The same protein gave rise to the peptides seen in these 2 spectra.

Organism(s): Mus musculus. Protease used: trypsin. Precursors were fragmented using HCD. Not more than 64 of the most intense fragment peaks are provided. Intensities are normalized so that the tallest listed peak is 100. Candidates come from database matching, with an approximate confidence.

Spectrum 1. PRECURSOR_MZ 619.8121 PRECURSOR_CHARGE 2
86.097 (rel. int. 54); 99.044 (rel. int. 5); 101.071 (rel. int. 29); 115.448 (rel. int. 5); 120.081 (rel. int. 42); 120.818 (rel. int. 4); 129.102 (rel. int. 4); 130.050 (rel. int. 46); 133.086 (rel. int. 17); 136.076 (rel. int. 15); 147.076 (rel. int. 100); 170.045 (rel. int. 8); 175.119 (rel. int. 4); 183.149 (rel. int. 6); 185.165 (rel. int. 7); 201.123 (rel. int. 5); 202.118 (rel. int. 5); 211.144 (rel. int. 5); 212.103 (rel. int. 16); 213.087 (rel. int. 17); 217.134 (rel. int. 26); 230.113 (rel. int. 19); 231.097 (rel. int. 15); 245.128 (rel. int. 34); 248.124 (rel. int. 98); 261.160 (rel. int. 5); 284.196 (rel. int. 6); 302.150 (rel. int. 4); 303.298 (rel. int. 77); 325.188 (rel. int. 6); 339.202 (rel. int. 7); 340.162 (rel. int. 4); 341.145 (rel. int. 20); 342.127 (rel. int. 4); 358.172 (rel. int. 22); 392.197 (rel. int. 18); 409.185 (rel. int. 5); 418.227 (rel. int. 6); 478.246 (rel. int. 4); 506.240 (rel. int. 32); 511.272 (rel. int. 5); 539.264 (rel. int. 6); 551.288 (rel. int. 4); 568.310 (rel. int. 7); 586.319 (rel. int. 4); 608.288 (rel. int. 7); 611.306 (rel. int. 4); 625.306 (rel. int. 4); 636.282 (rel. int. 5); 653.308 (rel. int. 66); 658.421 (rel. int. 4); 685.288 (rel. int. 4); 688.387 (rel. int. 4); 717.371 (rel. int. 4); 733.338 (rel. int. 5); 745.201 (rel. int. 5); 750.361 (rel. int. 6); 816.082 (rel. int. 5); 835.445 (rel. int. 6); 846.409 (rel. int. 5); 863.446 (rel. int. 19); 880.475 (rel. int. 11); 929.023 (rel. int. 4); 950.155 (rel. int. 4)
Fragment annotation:
y1: 147.076
y2: 248.124
y5: 586.319
b2: 245.128
b3: 392.197
b4: 539.264
b5: 653.308
b6: 750.361
b7: 863.446
y1-NH3: 130.050
y2-H2O: 230.113
y2-NH3: 231.097
y3-H2O: 358.172
y5-H2O: 568.310
b5-NH3: 636.282
b6-NH3: 733.338
a2: 217.134
a4: 511.272
a7: 835.445
prec-NH3++: 611.306
internal-PI-CO: 183.149
internal-PI: 211.144
internal-NP: 212.103
internal-NPI: 325.188
internal-PIQ: 339.202
internal-FFN: 409.185
internal-PFFN: 506.240
immonium L/I: 86.097
immonium Q: 101.071
immonium F: 120.081
Likeliest peptide: FPFFNPIQTQ [very high, 99%]

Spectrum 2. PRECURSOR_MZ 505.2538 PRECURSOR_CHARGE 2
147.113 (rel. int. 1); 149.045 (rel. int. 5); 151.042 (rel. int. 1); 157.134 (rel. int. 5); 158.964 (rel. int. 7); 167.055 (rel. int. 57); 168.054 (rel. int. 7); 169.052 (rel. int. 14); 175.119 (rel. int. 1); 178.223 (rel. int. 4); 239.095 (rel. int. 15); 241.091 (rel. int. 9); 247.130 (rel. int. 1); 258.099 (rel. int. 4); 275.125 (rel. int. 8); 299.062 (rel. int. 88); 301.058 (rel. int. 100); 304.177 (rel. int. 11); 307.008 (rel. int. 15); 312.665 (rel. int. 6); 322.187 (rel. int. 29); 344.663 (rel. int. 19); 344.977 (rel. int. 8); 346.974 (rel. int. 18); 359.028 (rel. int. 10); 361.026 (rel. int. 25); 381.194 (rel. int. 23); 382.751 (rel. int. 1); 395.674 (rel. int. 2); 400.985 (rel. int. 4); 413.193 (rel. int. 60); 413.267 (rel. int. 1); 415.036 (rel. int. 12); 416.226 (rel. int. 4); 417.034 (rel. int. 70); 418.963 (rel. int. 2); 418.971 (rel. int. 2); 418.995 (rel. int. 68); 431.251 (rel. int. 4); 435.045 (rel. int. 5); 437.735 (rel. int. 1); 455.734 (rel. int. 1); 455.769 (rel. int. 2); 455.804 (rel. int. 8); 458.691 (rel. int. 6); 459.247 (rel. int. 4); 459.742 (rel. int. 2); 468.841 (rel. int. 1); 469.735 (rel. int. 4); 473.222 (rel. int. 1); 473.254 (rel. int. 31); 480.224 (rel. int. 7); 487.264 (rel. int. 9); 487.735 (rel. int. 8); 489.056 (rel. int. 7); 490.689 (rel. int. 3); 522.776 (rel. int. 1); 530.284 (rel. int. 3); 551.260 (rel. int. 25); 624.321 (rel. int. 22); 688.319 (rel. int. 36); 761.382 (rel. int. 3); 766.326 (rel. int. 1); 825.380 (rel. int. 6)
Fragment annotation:
y1: 175.119
y4: 480.224
y5: 551.260
y6: 688.319
y6++: 344.663
y7: 825.380
y7++: 413.193
y8++: 469.735
b3: 322.187
b4: 459.247
b5: 530.284
y4-CH4SO: 416.226
y5-CH4SO: 487.264
y6-CH4SO: 624.321
y6-CH4SO++: 312.665
y7-CH4SO: 761.382
y7-CH4SO++: 381.194
y8-CH4SO++: 437.735
b3-H2O: 304.177
a2: 157.134
a4: 431.251
prec-CH4SO++: 473.254
Likeliest peptide: AIHHAGM(ox)TR [very high, 99%]

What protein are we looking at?
U5 small nuclear ribonucleoprotein 200 kDa helicase (Snrnp200, Q6P4T2).